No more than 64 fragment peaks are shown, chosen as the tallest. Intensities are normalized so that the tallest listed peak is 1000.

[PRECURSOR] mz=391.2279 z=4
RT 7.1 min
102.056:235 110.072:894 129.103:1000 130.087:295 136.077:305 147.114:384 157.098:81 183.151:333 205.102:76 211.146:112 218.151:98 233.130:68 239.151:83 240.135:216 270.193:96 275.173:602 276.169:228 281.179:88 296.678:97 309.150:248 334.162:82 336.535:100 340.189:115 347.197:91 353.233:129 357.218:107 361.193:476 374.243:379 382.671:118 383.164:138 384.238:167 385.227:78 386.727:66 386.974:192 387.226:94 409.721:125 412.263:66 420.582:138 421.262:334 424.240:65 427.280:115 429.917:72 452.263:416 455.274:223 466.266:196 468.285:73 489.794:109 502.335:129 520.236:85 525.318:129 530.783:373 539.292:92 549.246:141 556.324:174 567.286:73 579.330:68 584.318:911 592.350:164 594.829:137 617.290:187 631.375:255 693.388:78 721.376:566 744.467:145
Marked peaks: y1-H2O at 129.103 | b5 at 584.318 | imm. H at 110.072 | y3 at 275.173 | b6 at 721.376 | b6++ at 361.193 | y1 at 147.114 | y4 at 374.243 | b9++ at 530.783 | y8++ at 421.262 | internal-PI-CO at 183.151 | y1-NH3 at 130.087 | y6 at 631.375 | imm. E at 102.056 | b4 at 455.274 | b8++ at 466.266 | precursor-NH3++++ at 386.974 | a5 at 556.324 | b3 at 384.238 | y7 at 744.467 | b10++ at 594.829 | y5 at 502.335 | b7++ at 409.721 | a4 at 427.280 | internal-PIE at 340.189 | internal-PI at 211.146 | y9++ at 489.794 | y4-NH3 at 357.218 | y2 at 218.151 | b2 at 270.193 | precursor-NH3++++ isotope at 387.226 | y8+++ at 281.179 | internal-VG at 157.098 | internal-PIEK at 468.285 | b5-NH3 at 567.286 | b11+++ at 429.917 | precursor-H2O++++ at 386.727 | y8-H2O++ at 412.263
First choice: RINAEHPIEKVGAK
Match probability: 99%
Calculated mass: 1560.8736 Da; Explained intensity: 73%; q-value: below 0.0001; Source protein: Ketol-acid reductoisomerase (NADP(+)) (ilvC, A0A4P6I1G9); Protein positions: 306-319; Precursor neutral mass: 1560.882 Da; Order not fixed by the main ion series: R1-I2

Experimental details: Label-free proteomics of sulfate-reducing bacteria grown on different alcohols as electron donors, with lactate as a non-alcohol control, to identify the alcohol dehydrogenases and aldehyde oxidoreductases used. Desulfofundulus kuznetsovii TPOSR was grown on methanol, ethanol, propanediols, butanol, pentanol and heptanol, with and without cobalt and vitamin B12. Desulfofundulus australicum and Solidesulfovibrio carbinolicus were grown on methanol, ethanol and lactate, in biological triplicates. Conditions of this sample: material: cells; genotype: wild type; treatment: electron donor: ethanol; dose: 20 mM; medium: sulfate basal medium with cobalt and vitamin B12; time: mid-exponential phase. Peptides were generated by digestion with trypsin. Fragmentation by HCD; spectra measured on Orbitrap Exploris 480.